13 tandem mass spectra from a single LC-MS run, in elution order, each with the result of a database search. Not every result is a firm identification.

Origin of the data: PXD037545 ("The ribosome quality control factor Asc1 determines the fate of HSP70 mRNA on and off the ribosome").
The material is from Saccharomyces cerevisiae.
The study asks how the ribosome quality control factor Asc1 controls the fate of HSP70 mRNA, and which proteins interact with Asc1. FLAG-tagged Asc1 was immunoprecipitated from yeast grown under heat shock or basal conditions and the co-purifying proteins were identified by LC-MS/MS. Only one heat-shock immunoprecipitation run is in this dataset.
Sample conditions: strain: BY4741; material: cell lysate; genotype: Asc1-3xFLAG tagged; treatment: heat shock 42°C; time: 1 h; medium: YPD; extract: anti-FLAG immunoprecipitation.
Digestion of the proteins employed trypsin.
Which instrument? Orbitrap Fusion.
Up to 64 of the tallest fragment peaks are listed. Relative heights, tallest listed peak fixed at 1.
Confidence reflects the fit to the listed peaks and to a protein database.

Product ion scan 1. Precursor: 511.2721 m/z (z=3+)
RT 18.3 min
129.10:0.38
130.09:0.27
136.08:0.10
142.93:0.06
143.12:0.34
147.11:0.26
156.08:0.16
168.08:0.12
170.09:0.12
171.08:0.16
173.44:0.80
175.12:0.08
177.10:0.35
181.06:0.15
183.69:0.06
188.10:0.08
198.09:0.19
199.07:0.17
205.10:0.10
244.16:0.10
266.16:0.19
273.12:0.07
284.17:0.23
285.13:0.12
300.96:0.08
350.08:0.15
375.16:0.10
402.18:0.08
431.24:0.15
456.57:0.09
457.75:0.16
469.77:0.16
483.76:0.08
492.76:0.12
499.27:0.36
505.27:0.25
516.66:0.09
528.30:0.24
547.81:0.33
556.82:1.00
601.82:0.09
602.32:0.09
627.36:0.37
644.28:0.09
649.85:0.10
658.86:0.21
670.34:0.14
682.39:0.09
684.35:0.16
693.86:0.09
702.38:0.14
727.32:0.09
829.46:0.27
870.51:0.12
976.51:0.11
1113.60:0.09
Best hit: QSGFGGQTK(me)PVFHK [90%]
Chemical formula: C70H106N20O19 | Error: +0.1 ppm | From protein: Large ribosomal subunit protein eL42A (RPL42A, P0CX27) | Protein positions: 47-60 | Organism: Saccharomyces cerevisiae
Marked peaks: y(1)-18 129.10, y(1)-17 130.09, y(1) 147.11, int(GF-28) 177.10, a(2) 188.10, b(2)-18 198.09, b(2)-17 199.07, int(GF) 205.10, int(TK(me)) 244.16, y(2)-18 266.16, b(3) 273.12, y(2) 284.17, int(FH) 285.13, b(4)-18 402.18, y(3) 431.24, parent-18^3+ 505.27, y(9)^2+ 528.30, y(10)-18^2+ 547.81, y(10)^2+ 556.82, y(5) 627.36, b(7)-18 644.28, y(12)-18^2+ 649.85, y(12)^2+ 658.86, b(13)-18^2+ 684.35, y(13)-17^2+ 693.86, y(13)^2+ 702.38, y(7) 870.51

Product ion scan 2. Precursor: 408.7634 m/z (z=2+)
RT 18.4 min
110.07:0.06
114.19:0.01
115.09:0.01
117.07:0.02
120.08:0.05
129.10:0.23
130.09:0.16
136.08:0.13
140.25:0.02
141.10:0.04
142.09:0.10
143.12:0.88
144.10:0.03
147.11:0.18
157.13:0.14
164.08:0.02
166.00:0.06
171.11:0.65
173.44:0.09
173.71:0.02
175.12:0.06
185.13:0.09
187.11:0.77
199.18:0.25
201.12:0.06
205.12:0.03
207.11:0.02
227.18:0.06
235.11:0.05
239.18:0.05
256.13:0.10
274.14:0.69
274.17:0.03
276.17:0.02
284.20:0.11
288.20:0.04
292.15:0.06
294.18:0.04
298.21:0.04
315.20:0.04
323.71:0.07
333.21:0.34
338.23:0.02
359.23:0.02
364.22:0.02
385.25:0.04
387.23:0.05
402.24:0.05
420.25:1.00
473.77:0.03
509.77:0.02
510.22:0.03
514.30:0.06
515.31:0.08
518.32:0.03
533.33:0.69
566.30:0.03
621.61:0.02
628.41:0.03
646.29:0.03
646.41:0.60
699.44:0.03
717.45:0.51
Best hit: VALISK(cm)K [75%]
Marked peaks: y(1)-18 129.10, y(1)-17 130.09, a(2) 143.12, y(1) 147.11, int(AL-28) 157.13, b(2) 171.11, int(AL) 185.13, int(LI-28) 199.18, int(IS) 201.12, int(LI) 227.18, int(SK(cm)-18) 256.13, int(SK(cm)) 274.14, b(3) 284.20, int(ALI) 298.21, y(2)-18 315.20, y(5)^2+ 323.71, y(2) 333.21, y(6)^2+ 359.23, int(ISK(cm)) 387.23, y(3)-18 402.24, y(3) 420.25, y(4) 533.33, y(5)-18 628.41, y(5) 646.41, y(6)-18 699.44, y(6) 717.45

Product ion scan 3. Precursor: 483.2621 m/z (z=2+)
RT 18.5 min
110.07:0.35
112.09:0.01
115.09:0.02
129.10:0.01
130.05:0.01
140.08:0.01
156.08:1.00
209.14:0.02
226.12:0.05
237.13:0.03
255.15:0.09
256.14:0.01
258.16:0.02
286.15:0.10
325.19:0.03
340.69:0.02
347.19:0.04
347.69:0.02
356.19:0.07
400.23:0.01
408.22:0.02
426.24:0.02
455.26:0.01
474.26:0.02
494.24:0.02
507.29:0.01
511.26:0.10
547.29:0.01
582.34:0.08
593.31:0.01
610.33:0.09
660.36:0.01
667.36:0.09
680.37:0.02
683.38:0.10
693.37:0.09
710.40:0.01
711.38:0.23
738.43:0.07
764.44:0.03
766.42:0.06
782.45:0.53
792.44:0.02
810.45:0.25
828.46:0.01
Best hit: unidentified

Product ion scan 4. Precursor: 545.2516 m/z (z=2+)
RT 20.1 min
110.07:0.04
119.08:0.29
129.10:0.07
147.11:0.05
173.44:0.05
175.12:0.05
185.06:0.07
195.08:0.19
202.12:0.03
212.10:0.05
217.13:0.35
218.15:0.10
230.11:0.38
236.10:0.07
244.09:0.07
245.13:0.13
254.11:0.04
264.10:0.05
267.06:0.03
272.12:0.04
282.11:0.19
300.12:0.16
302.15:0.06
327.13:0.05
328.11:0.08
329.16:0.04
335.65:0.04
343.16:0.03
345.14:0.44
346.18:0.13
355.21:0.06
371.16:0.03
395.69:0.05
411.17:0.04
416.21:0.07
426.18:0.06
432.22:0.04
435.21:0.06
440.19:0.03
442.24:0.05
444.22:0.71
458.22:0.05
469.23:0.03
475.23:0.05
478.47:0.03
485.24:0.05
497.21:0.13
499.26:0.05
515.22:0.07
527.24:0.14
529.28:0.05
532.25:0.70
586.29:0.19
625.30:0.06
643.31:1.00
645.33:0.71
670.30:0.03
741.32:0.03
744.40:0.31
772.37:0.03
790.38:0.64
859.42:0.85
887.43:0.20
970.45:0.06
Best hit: (fo)-SSPFGGSSHAK [35%]; else S(fo)SPFGGSSHAK [25%]; else SS(fo)PFGGSSHAK [25%]
From protein: Small ribosomal subunit protein uS12A (RPS23A, P0CX29) | Protein positions: 40-50 | Organism: Saccharomyces cerevisiae
Marked peaks (best match): imm H 110.07, y(1)-18 129.10, y(1) 147.11, b(2)-18 185.06, y(2) 218.15, a(3) 272.12, b(3)-18 282.11, b(3) 300.12, int(PFG) 302.15, y(3) 355.21, y(8)^2+ 395.69, y(9)-18^2+ 435.21, y(4) 442.24, y(9)^2+ 444.22, y(5) 529.28, y(6) 586.29, y(7)-18 625.30, y(7) 643.31, y(8)-18 772.37, y(8) 790.38, y(9) 887.43

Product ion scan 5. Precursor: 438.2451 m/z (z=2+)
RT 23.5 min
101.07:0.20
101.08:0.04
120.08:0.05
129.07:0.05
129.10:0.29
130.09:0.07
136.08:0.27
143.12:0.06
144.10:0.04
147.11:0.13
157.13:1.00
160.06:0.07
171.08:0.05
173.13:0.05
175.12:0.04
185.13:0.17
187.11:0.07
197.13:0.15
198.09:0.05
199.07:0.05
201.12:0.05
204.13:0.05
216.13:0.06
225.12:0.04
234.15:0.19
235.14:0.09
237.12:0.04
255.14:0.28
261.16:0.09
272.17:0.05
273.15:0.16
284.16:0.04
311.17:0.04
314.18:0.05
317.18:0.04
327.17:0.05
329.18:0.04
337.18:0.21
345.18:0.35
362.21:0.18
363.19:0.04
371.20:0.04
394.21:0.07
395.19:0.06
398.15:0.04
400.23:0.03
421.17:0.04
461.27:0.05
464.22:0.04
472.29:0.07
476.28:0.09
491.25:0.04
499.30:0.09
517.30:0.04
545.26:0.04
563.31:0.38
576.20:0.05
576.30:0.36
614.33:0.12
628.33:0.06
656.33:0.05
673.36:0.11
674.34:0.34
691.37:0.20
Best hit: ALQSLT(fo)SK [85%]
Chemical formula: C37H66N10O14 | Error: -0.4 ppm
Marked peaks: imm Q 101.07, y(1)-18 129.10, y(1)-17 130.09, y(1) 147.11, a(2) 157.13, int(SL-28) 173.13, b(2) 185.13, int(SL) 201.12, y(2)-18 216.13, y(2) 234.15, y(5)-18^2+ 273.15, int(LQS-18) 311.17, int(LQS) 329.18, y(6)-18^2+ 337.18, y(3)-18 345.18, y(3) 363.19, y(7)-17^2+ 394.21, b(4) 400.23, y(4) 476.28, y(5) 563.31, y(6)-18 673.36, y(6)-17 674.34, y(6) 691.37

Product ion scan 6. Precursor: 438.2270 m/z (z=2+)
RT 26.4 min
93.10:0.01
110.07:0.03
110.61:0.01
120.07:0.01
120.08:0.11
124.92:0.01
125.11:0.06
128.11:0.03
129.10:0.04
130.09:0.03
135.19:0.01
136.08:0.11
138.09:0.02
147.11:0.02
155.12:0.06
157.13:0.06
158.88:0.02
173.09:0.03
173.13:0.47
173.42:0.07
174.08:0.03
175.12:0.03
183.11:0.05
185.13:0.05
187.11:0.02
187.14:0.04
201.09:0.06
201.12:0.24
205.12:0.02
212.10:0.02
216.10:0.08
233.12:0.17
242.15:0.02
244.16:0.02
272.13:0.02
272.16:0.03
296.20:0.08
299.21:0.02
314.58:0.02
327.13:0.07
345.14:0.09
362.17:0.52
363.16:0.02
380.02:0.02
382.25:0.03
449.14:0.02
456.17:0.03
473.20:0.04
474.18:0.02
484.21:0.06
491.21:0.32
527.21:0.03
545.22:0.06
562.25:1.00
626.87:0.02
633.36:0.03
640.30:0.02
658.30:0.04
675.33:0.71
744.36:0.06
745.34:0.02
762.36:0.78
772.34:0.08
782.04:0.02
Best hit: SIIS(fo)NDAK [60%]; else ISIS(fo)NDAK [10%]
Marked peaks (best match): y(1)-18 129.10, y(1)-17 130.09, y(1) 147.11, a(2) 173.13, b(2)-18 183.11, b(2) 201.12, b(3)-18 296.20, y(5)-17 545.22, y(5) 562.25, b(6) 658.30, y(6) 675.33

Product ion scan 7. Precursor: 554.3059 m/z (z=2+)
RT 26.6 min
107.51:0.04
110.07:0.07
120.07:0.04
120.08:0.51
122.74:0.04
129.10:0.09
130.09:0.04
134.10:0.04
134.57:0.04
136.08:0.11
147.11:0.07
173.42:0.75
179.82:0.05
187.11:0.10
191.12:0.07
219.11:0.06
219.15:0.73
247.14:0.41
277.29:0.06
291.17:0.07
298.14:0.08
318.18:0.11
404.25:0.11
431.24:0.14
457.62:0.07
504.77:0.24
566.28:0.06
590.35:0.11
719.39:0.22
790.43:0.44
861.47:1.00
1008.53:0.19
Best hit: VFAAEK(cm)LGSK [75%]
Marked peaks: imm F 120.08, y(1)-18 129.10, y(1)-17 130.09, y(1) 147.11, int(FA-28) 191.12, int(FA) 219.11, a(2) 219.15, b(2) 247.14, y(3) 291.17, b(3) 318.18, y(4) 404.25, y(8)^2+ 431.24, y(9)^2+ 504.77, y(5) 590.35, y(6) 719.39, y(7) 790.43, y(8) 861.47, y(9) 1008.53

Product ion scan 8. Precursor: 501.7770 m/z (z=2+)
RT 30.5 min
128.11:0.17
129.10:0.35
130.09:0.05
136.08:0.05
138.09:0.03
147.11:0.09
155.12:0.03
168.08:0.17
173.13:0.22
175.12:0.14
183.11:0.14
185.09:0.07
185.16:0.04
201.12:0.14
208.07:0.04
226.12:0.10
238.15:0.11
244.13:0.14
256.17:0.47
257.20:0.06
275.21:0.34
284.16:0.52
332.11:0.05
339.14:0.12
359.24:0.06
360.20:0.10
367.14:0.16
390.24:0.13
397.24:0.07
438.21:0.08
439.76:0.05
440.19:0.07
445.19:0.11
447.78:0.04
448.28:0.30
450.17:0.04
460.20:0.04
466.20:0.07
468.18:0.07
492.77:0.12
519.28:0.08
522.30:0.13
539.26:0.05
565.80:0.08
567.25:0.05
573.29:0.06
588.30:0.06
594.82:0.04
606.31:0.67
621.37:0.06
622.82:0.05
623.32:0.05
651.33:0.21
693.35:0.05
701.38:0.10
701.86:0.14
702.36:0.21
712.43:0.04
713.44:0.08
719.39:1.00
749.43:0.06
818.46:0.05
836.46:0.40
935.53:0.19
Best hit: (fo)-VGVLSEDKK [90%]
Chemical formula: C43H75N11O16 | Error: +0.1 ppm
Marked peaks: y(1)-18 129.10, y(1)-17 130.09, y(1) 147.11, int(LS-28) 173.13, int(LS-18) 183.11, b(2) 185.09, int(LS) 201.12, int(DK) 244.13, a(3) 256.17, y(2)-18 257.20, y(2) 275.21, b(3) 284.16, int(SED) 332.11, y(6)^2+ 360.20, y(3) 390.24, b(4) 397.24, int(LSED) 445.19, int(SEDK) 460.20, parent-18^2+ 492.77, y(4) 519.28, y(5)-18 588.30, y(5) 606.31, y(6)-18 701.38, y(6)-17 702.36, y(6) 719.39, y(7) 818.46

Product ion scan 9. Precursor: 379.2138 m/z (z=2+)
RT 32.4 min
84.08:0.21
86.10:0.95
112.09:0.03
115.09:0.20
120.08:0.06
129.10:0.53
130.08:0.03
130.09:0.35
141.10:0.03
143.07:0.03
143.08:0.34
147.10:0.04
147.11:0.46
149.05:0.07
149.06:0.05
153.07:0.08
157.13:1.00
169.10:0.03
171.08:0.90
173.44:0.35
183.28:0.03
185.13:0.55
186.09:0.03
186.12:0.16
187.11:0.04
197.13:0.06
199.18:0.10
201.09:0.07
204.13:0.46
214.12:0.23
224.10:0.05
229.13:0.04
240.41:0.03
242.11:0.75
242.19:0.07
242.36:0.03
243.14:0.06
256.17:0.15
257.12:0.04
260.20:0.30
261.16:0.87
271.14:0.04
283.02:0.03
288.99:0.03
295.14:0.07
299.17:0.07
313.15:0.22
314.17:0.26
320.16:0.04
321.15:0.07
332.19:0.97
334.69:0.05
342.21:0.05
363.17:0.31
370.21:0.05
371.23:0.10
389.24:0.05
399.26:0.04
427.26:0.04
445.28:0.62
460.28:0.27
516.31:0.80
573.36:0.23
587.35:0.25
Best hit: (fo)-AAAALAGGK [85%]
Chemical formula: C32H56N10O11 | Error: +0.1 ppm
Marked peaks: imm K-17 84.08, imm L/I 86.10, y(1)-18 129.10, y(1)-17 130.09, a(2) 143.08, y(1) 147.11, b(2)-18 153.07, int(AL-28) 157.13, b(2) 171.08, int(AL) 185.13, int(AGG) 186.09, y(2)-18 186.12, y(2)-17 187.11, y(2) 204.13, a(3) 214.12, b(3)-18 224.10, b(3) 242.11, y(3)-18 243.14, int(AAL) 256.17, y(3) 261.16, b(4)-18 295.14, int(LAGG) 299.17, b(4) 313.15, y(4) 332.19, parent-18^2+ 370.21, y(5) 445.28, y(6) 516.31, y(7) 587.35

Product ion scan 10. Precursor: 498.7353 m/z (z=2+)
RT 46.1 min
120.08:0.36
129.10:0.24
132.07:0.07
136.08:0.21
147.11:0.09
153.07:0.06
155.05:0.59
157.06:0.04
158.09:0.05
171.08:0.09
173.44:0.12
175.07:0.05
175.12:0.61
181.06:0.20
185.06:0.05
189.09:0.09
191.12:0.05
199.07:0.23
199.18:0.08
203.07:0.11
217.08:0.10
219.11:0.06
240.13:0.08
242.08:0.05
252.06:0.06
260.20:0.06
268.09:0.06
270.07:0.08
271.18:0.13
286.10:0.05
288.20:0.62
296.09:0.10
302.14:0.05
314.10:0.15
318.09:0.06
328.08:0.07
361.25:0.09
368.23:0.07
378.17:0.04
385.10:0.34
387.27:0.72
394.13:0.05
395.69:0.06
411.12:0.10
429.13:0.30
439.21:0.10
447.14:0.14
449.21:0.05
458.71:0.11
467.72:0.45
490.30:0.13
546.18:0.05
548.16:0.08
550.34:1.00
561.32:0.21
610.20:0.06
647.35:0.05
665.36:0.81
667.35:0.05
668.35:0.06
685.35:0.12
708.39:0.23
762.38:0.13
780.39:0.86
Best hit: (fo)-TSDDYVLR [80%]
Marked peaks: imm Y 136.08, y(1)-17 158.09, int(SD-28) 175.07, y(1) 175.12, int(SD-18) 185.06, a(2) 189.09, b(2)-18 199.07, int(SD) 203.07, b(2) 217.08, y(2)-17 271.18, y(2) 288.20, b(3)-18 314.10, int(SDD) 318.09, int(DYV) 378.17, y(3) 387.27, int(DDY) 394.13, b(4)-18 429.13, b(4) 447.14, y(4) 550.34, b(5) 610.20, y(5)-18 647.35, y(5) 665.36, y(6)-18 762.38, y(6) 780.39

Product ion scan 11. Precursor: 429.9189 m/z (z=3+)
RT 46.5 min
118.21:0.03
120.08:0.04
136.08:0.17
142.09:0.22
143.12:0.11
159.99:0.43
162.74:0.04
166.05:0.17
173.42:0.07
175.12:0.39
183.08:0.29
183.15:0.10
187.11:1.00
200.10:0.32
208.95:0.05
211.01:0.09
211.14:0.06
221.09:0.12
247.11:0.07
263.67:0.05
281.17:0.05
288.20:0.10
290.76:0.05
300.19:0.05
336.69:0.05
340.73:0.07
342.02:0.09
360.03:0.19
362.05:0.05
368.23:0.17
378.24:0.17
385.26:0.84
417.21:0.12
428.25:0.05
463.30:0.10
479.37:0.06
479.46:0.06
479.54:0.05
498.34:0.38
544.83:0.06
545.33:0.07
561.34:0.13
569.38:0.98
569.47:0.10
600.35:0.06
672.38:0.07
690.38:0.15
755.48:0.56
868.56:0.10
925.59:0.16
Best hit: AQYGIK(cm)ALPIR [75%]
Marked peaks: imm Y 136.08, y(1) 175.12, b(2)-17 183.08, int(LP-28) 183.15, b(2) 200.10, int(LP) 211.14, int(YG) 221.09, y(2) 288.20, y(3)-17 368.23, y(6)^2+ 378.24, y(3) 385.26, int(GIK(cm)A) 428.25, y(8)^2+ 463.30, y(4) 498.34, y(9)^2+ 544.83, y(9)^2+ isotope 545.33, y(5) 569.38, y(10)-17^2+ 600.35, y(6) 755.48, y(7) 868.56, y(8) 925.59

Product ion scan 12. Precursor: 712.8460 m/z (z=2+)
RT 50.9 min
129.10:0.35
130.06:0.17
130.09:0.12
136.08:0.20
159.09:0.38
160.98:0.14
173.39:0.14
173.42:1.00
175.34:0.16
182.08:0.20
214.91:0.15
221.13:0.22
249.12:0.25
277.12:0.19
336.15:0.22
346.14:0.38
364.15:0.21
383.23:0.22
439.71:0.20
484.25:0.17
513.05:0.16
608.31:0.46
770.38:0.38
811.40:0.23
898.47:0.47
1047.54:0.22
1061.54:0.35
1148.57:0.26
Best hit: (fo)-TFSYKRPSTFY [85%]
Chemical formula: C68H93N15O19 | Error: +0.2 ppm | From protein: Large ribosomal subunit protein eL20A (RPL20A, P0CX23) | Protein positions: 162-172 | Organism: Saccharomyces cerevisiae
Marked peaks: imm Y 136.08, y(1) 182.08, a(2) 249.12, b(2) 277.12, a(3) 336.15, b(3)-18 346.14, b(3) 364.15, y(6) 770.38, b(6) 811.40, y(7) 898.47, y(8) 1061.54, y(9) 1148.57

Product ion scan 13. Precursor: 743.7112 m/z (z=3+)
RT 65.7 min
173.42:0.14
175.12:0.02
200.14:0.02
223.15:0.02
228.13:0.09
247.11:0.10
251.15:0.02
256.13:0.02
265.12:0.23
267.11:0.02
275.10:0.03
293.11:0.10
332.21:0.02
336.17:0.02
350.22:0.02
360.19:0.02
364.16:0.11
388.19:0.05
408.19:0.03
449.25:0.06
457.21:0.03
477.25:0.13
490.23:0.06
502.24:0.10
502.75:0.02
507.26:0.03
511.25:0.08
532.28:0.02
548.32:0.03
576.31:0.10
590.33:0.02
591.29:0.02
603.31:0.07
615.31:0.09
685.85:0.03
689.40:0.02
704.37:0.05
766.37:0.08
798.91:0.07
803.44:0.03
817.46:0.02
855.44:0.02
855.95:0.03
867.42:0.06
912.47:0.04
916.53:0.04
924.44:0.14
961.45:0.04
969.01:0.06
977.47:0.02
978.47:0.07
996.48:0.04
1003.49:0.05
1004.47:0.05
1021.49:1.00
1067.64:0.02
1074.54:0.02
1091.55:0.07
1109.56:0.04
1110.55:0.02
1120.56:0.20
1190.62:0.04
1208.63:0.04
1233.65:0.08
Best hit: NLPPPSPTLYEGTAAKEGETR with an M+1 precursor [30%]; else DSALRFLLFGEAADIGGSSFR [10%]
Marked peaks (best match): y(1) 175.12, a(2) 200.14, b(2) 228.13, y(6)^2+ 360.19, y(3)-17 388.19, b(18)^2+ 912.47